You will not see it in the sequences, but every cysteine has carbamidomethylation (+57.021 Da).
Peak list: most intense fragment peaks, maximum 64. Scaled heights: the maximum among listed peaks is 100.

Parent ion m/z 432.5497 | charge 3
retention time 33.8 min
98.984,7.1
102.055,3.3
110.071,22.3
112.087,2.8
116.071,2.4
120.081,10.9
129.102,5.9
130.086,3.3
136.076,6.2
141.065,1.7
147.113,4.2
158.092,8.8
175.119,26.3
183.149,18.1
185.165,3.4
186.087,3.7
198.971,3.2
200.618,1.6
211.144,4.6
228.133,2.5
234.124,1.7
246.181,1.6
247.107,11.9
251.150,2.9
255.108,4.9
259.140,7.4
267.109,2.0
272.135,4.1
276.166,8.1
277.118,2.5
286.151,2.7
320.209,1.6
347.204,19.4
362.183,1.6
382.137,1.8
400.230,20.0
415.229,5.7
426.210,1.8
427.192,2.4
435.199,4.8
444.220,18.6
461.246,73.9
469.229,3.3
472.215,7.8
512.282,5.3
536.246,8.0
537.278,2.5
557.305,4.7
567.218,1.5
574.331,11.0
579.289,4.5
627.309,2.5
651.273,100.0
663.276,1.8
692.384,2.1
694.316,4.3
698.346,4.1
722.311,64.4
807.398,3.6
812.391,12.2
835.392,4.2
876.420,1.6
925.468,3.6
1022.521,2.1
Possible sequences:
#1 DRYTDALNATR (confidence 99%)
PTMs: none
Share of listed intensity explained: 65%
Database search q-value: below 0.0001
Protein: Heat shock protein HSP60, putative (A0A3Q0KC41)
Residues: 417-427
Taxon: Schistosoma mansoni
Precursor neutral mass: 1294.627 Da
Assigned peaks: 175.119 [y(1)]; 276.166 [y(2)]; 347.204 [y(3)]; 461.246 [y(4)]; 574.331 [y(5)]; 272.135 [b(2)]; 435.199 [b(3)]; 536.246 [b(4)]; 651.273 [b(5)]; 722.311 [b(6)]; 835.392 [b(7)]; 158.092 [y(1)-NH3]; 259.140 [y(2)-NH3]; 444.220 [y(4)-NH3]; 557.305 [y(5)-NH3]; 255.108 [b(2)-NH3]; 694.316 [a(6)]; 807.398 [a(7)]; 186.087 [int NA]; 228.133 [int LN]; 112.087 [R-NH3 immonium]; 136.076 [Y immonium]

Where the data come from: Source organism: Schistosoma mansoni. Sample conditions: material: esophageal fragment; time: adult, 45 days after mouse infection. Proteolysis was carried out with trypsin.